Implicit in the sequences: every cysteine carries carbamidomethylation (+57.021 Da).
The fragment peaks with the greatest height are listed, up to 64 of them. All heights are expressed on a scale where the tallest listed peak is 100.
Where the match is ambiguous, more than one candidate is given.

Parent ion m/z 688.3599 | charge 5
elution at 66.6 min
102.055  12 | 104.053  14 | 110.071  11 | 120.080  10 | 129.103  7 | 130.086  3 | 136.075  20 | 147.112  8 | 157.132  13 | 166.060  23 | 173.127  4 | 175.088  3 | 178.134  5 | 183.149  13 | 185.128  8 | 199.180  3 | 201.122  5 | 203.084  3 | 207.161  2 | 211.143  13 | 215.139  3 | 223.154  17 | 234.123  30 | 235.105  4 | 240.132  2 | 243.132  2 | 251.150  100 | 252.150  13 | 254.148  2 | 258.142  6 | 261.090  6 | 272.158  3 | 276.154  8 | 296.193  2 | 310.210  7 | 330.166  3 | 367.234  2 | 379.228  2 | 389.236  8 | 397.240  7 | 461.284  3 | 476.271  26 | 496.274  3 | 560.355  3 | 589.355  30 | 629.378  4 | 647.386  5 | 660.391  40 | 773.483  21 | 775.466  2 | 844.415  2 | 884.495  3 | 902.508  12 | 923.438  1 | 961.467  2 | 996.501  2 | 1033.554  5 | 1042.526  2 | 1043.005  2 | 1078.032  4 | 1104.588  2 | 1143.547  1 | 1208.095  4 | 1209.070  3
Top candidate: LHPIVSPISEFEHAEKGDALYAMELALSLEK
Posterior probability: 90%
Lower-ranked matches: none
Theoretical neutral mass: 3436.7588 Da; Mass error: +1.2 ppm; Share of listed intensity explained: 81%; Observed mass: 3436.763 Da
Explained peaks:
102.055	imm E
104.053	imm M
110.071	imm H
120.080	imm F
129.103	y1-H2O
130.086	y1-NH3
136.075	imm Y
147.112	y1
157.132	int(AL-CO)
173.127	int(IS-CO)
175.088	int(AM-CO)
183.149	int(PI-CO)
185.128	int(AL)
201.122	int(IS)
203.084	int(AM)
211.143	int(PI)
215.139	int(EL-CO)
223.154	a2
235.105	int(YA)
243.132	int(EL)
251.150	b2
254.148	int(ALS-H2O)
258.142	y2-H2O
261.090	int(ME)
272.158	int(ALS)
276.154	y2
310.210	int(PIV)
330.166	int(ISE)
389.236	y3
397.240	int(PIVS)
461.284	b4
476.271	y4
560.355	b5
589.355	y5
629.378	b6-H2O
647.386	b6
660.391	y6
773.483	y7
884.495	y8-H2O
902.508	y8
1033.554	y9
1104.588	y10

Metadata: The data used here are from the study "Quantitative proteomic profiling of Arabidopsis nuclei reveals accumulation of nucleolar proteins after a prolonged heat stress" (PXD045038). Sample origin: Arabidopsis thaliana. The sample: strain: Col-0; material: seedling nuclei; time: 15-day-old seedlings; medium: MS medium with 1% sucrose; extract: nuclear protein extract. Digestion of the proteins employed trypsin. These spectra were measured on Q Exactive Plus.